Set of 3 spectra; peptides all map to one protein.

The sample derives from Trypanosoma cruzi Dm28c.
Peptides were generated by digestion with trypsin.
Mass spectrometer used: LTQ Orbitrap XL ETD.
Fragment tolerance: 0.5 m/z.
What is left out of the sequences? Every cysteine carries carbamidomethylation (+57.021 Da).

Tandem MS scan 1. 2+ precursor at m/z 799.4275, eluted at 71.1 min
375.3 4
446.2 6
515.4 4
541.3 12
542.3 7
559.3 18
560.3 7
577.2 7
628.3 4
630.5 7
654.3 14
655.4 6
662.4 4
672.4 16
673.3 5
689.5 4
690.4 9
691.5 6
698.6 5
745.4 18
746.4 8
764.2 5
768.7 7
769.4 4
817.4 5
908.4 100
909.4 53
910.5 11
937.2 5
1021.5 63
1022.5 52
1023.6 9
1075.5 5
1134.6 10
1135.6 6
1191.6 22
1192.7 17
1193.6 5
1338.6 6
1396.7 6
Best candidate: TTGFGLIYDDLAALK [99%]
Fragment matches: 446.2 b5-18, 515.4 y5, 559.3 b6-18, 560.3 b6-18 M+1, 577.2 b6, 630.5 y6, 662.4 a7, 672.4 b7-18, 673.3 b7-18 M+1, 689.5 y13-18^2, 690.4 b7, 745.4 y7, 746.4 y7 M+1, 908.4 y8, 909.4 y8 M+1, 1021.5 y9, 1022.5 y9 M+1, 1134.6 y10, 1135.6 y10 M+1, 1191.6 y11, 1192.7 y11 M+1

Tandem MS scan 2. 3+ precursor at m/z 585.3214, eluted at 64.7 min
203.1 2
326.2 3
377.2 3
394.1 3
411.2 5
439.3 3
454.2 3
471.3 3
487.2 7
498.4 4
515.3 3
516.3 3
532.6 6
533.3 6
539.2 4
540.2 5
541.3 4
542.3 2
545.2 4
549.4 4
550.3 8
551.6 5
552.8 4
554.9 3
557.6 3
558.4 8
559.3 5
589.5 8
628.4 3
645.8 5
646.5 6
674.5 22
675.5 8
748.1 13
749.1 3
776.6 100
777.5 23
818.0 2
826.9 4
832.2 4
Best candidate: TTGFGLIYDDLAALKR [99%]
Fragment matches: 203.1 b2, 487.2 y4, 558.4 y5, 589.5 y10^2, 674.5 y12^2, 748.1 y13^2, 776.6 y14^2, 826.9 y15^2

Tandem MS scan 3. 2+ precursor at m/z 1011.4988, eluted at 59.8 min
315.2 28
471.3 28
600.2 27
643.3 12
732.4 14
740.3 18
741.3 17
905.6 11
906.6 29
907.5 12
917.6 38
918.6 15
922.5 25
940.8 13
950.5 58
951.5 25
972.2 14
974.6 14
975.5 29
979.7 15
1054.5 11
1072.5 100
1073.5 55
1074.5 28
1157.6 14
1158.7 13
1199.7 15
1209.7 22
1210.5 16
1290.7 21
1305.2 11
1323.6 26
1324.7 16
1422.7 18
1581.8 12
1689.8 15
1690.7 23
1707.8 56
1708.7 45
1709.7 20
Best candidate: [Gln->pyro-Glu]-QFIVEVNHPGWCGTVPAK [99%]
Fragment matches: 315.2 y3, 471.3 b4, 732.4 y7, 922.5 a8, 950.5 b8, 951.5 b8 M+1, 975.5 y9, 1054.5 y10-18, 1072.5 y10, 1073.5 y10 M+1, 1209.7 y11, 1210.5 y11 M+1, 1290.7 b11, 1323.6 y12, 1324.7 y12 M+1, 1422.7 y13, 1689.8 b15-18, 1690.7 b15-17, 1707.8 b15, 1708.7 b15 M+1

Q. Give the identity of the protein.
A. 40S ribosomal protein S24 (Tc00.1047053507681.150, Q4DW38).

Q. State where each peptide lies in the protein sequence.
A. QFIVEVNHPGWCGTVPAK (27-44), TTGFGLIYDDLAALK (76-90), TTGFGLIYDDLAALKR (76-91).

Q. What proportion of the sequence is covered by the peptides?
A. They account for 34 of the protein's 137 residues (25%).